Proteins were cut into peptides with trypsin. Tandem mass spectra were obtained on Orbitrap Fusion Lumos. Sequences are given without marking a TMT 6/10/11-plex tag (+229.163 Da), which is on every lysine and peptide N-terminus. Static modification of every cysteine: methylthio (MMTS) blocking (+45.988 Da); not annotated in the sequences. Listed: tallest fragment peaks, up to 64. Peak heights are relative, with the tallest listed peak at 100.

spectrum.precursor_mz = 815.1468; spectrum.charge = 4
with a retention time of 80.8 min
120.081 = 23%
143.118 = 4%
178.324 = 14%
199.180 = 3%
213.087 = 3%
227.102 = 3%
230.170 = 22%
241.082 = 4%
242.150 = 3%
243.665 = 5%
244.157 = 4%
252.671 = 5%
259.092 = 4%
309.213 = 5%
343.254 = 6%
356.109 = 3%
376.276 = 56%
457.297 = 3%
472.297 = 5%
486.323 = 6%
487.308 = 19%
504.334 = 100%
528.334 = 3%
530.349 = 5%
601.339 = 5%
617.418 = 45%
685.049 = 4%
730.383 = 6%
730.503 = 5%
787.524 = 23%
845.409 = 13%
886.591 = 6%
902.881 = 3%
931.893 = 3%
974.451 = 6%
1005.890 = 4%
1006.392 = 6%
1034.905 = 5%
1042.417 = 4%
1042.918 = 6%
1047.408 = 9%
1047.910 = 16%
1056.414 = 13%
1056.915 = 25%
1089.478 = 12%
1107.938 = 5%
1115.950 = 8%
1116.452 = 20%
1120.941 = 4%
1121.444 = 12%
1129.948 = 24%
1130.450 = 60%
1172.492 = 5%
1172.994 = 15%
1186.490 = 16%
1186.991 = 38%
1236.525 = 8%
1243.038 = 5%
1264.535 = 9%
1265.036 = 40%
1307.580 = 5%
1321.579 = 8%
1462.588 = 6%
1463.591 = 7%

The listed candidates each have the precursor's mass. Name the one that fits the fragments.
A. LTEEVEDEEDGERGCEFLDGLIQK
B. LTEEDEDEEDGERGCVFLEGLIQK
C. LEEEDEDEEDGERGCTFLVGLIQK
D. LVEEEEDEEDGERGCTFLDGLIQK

C, sequence LEEEDEDEEDGERGCTFLVGLIQK.

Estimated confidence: 99%
Ion assignments: F immonium 120.081, cleaved tag 230.170, internal-EE-H2O 241.082, internal-IQ 242.150, y2-NH3++ 244.157, y2++ 252.671, internal-EE 259.092, y3++ 309.213, b1 343.254, y1 376.276, b2 472.297, y2-H2O 486.323, y2-NH3 487.308, y2 504.334, b3 601.339, y3 617.418, b4 730.383, y4 730.503, y5 787.524, b5 845.409, y6 886.591, b13++ 902.881, b6 974.451, b15++ 1005.890, b15++ iso1 1006.392, b16-H2O++ 1047.408, b16-NH3++ 1047.910, b16++ 1056.414, b16++ iso1 1056.915, b7 1089.478, b17-H2O++ 1120.941, b17-NH3++ 1121.444, b17++ 1129.948, b17++ iso1 1130.450, b18++ 1186.490, b18++ iso1 1186.991, b20++ 1264.535, b10 1462.588, b10 iso1 1463.591